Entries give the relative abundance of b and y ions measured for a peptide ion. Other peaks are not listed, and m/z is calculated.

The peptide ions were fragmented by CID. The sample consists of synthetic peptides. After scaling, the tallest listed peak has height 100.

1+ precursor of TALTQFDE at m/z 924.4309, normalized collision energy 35
286.176 3 b(3)
387.224 6 b(4)
410.156 13 y(3)
515.282 34 b(5)
538.214 24 y(4)
639.262 46 y(5)
662.351 72 b(6)
752.346 50 y(6)
777.378 100 b(7)
823.383 3 y(7)

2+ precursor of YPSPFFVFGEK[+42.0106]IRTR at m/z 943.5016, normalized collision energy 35
276.167 4 y(2)
348.155 7 b(3)
432.268 2 y(3)
445.208 2 b(4)
451.264 2 y(7)(2+)
524.799 2 y(8)(2+)
574.333 4 y(9)(2+)
592.277 7 b(5)
647.867 9 y(10)(2+)
671.329 4 b(11)(2+)
715.457 24 y(5)
721.401 4 y(11)(2+)
727.871 1 b(12)(2+)
739.345 8 b(6)
769.928 38 y(12)(2+)
805.922 2 b(13)(2+)
813.444 100 y(13)(2+)
838.413 9 b(7)
844.500 4 y(6)
856.446 3 b(14)(2+)
861.970 29 y(14)(2+)
901.521 18 y(7)
985.482 3 b(8)
1048.590 9 y(8)
1147.658 9 y(9)
1171.546 9 b(10)
1294.727 6 y(10)
1441.795 2 y(11)
1454.735 1 b(12)
1538.848 6 y(12)
1610.837 5 b(13)
1625.880 1 y(13)
1711.884 10 b(14)

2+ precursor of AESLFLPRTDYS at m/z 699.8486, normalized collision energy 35
269.113 2 y(2)
288.119 3 b(3)
384.140 2 y(3)
401.203 6 b(4)
426.217 3 y(7)(2+)
457.758 4 b(8)(2+)
485.188 2 y(4)
499.751 1 y(8)(2+)
508.282 2 b(9)(2+)
548.271 11 b(5)
556.293 2 y(9)(2+)
565.796 3 b(10)(2+)
599.809 6 y(10)(2+)
647.327 47 b(11)(2+)
661.356 32 b(6)
664.330 5 y(11)(2+)
738.342 100 y(6)
758.408 1 b(7)
851.426 37 y(7)
914.509 2 b(8)
998.494 29 y(8)
1015.557 2 b(9)
1111.578 3 y(9)
1130.584 5 b(10)
1198.610 6 y(10)

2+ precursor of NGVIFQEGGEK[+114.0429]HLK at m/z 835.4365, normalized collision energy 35
260.197 5 y(2)
271.140 37 b(3)
384.224 15 b(4)
397.256 14 y(3)
441.743 3 y(7)(2+)
506.265 2 y(8)(2+)
531.293 5 b(5)
570.294 7 y(9)(2+)
637.312 3 b(11)(2+)
639.394 35 y(4)
643.828 39 y(10)(2+)
659.351 6 b(6)
700.370 94 y(11)(2+)
705.842 8 b(12)(2+)
749.904 18 y(12)(2+)
762.384 23 b(13)(2+)
768.436 19 y(5)
778.415 52 y(13)(2+)
788.394 14 b(7)
825.458 20 y(6)
882.479 100 y(7)
902.437 3 b(9)
1011.522 71 y(8)
1031.479 10 b(10)
1139.580 39 y(9)
1273.617 11 b(11)
1286.649 88 y(10)
1399.733 46 y(11)
1410.676 12 b(12)
1523.760 5 b(13)

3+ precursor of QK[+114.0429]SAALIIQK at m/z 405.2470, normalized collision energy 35
147.113 5 y(1)
194.631 2 y(3)(2+)
251.173 39 y(4)(2+)
265.140 3 b(4)(2+)
275.171 8 y(2)
300.659 10 b(5)(2+)
307.715 34 y(5)(2+)
343.234 41 y(6)(2+)
357.201 46 b(6)(2+)
371.204 3 b(2)
388.255 100 y(3)
413.743 14 b(7)(2+)
458.236 1 b(3)
470.285 10 b(8)(2+)
501.340 74 y(4)
529.273 3 b(4)
534.314 11 b(9)(2+)
600.310 16 b(5)
614.424 17 y(5)
685.461 3 y(6)
713.394 35 b(6)
826.478 3 b(7)

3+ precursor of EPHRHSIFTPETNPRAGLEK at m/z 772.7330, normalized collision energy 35
227.103 2 b(2)
276.155 4 y(2)
364.162 19 b(3)
372.680 4 b(6)(2+)
385.730 4 y(7)(2+)
389.239 4 y(3)
429.222 5 b(7)(2+)
442.751 7 y(8)(2+)
446.261 2 y(4)
493.275 49 y(9)(2+)
502.757 16 b(8)(2+)
517.298 7 y(5)
520.263 4 b(4)
553.281 26 b(9)(2+)
557.796 5 y(10)(2+)
601.807 2 b(10)(2+)
606.323 81 y(11)(2+)
657.322 51 b(5)
666.328 7 b(11)(2+)
673.399 5 y(6)
716.852 7 b(12)(2+)
730.381 82 y(13)(2+)
744.354 14 b(6)
786.923 5 y(14)(2+)
822.400 4 b(14)(2+)
830.439 7 y(15)(2+)
857.438 11 b(7)
884.495 19 y(8)
898.968 18 y(16)(2+)
900.450 7 b(15)(2+)
935.969 4 b(16)(2+)
964.480 2 b(17)(2+)
977.019 9 y(17)(2+)
985.543 30 y(9)
1004.506 11 b(8)
1021.022 21 b(18)(2+)
1045.548 12 y(18)(2+)
1085.543 56 b(19)(2+)
1105.554 11 b(9)
1114.585 9 y(10)
1211.638 100 y(11)
1312.686 18 y(12)
1331.649 5 b(11)
1459.754 11 y(13)

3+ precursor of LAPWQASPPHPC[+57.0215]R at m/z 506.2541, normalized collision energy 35
382.187 20 y(6)(2+)
425.703 10 y(7)(2+)
461.222 20 y(8)(2+)
468.261 10 b(4)
525.251 20 y(9)(2+)
667.356 100 b(6)

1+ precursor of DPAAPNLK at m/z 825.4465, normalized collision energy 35
471.293 20 y(4)
542.330 8 y(5)
613.367 5 y(6)
679.341 6 b(7)
710.420 100 y(7)

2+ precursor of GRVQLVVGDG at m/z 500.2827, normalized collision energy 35
191.066 11 y(2)
214.130 1 b(2)
248.088 31 y(3)
313.198 3 b(3)
327.208 3 b(6)(2+)
347.156 67 y(4)
376.742 37 b(7)(2+)
405.253 5 b(8)(2+)
441.257 14 b(4)
446.225 14 y(5)
462.767 92 b(9)(2+)
471.772 2 y(9)(2+)
554.341 18 b(5)
559.309 8 y(6)
653.409 100 b(6)
687.367 2 y(7)
752.478 93 b(7)
786.436 3 y(8)
809.499 15 b(8)